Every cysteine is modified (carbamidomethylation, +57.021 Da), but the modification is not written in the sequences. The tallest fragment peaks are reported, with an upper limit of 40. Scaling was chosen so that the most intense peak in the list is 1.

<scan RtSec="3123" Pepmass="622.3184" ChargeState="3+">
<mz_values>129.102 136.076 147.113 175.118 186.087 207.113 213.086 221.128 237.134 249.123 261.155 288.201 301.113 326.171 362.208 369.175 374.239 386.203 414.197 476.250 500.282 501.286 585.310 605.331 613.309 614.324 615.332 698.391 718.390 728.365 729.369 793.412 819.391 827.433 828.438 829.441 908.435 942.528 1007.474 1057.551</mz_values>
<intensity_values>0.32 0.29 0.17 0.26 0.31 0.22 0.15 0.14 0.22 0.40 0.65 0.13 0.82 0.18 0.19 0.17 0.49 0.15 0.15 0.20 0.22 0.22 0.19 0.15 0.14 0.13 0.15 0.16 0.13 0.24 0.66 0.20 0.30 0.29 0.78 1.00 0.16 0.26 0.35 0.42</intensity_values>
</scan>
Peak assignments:
* 147.11 = y1 +K
* 793.41 = y7
* 908.44 = y8 +D
* 585.31 = b5
* 698.39 = b6 +L
* 129.10 = y1-H2O
* 136.08 = imm Y
Possible sequences: {"VRNNTLSATDGPYVETK": "very likely"}
Monoisotopic mass: 1863.9327 Da
Probable second peptide in the scan: ANDIVNNPEVR (2+, m/z 620.82): y1 175.12, b2 186.09, b3 301.11, b4 414.20, y4 500.28, y5 614.32, y6 728.37, y7 827.43

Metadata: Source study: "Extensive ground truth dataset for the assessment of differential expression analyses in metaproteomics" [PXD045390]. Protein digestion was performed with trypsin. Data were collected with HCD fragmentation on Orbitrap Exploris 480.